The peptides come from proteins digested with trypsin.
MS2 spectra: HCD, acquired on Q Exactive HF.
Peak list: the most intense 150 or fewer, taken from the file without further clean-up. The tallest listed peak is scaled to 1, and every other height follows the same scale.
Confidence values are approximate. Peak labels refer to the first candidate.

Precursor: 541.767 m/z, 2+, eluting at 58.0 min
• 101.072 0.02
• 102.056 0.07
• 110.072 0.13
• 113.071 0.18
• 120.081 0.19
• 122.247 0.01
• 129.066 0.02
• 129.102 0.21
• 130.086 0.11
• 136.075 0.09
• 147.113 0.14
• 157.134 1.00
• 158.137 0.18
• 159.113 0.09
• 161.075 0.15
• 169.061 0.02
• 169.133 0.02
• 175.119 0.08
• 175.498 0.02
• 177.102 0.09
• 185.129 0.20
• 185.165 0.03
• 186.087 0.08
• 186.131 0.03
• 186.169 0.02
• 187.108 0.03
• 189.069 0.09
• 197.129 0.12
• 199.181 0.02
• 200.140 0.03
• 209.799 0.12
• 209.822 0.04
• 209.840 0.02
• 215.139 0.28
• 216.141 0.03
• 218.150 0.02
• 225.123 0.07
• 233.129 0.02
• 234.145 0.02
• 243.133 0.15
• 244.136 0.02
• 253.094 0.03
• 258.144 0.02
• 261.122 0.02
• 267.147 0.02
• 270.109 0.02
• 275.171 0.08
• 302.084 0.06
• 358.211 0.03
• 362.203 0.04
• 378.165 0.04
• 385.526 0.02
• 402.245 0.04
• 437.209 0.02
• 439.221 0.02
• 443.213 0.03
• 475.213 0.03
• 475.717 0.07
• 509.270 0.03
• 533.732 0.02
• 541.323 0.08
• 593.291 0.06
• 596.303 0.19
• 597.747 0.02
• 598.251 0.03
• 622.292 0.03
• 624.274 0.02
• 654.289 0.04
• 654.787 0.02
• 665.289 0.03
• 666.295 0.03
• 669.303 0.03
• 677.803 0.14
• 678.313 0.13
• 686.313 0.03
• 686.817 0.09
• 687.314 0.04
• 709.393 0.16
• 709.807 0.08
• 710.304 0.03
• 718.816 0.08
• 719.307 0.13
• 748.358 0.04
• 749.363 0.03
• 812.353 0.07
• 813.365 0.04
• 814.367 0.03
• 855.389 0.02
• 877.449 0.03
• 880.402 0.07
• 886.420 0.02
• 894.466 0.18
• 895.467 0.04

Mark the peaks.
- 147.11: y1 +K
- 275.17: y2 +Q
- 362.20: y3 +S
- 509.27: y4 +F
- 596.30: y5 +S
- 709.39: y6 +L
- 894.47: y8 +GQ
- 189.07: b2 +GM
- 129.10: y1-H2O
- 130.09: y1-NH3
- 258.14: y2-NH3
- 439.22: y8-NH3^2+
- 161.08: a2
- 101.07: immonium Q
- 120.08: immonium F
- 895.47: y8 iso1

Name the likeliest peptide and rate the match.
* GMGQLSFSQK, high

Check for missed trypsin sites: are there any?
Count: 0.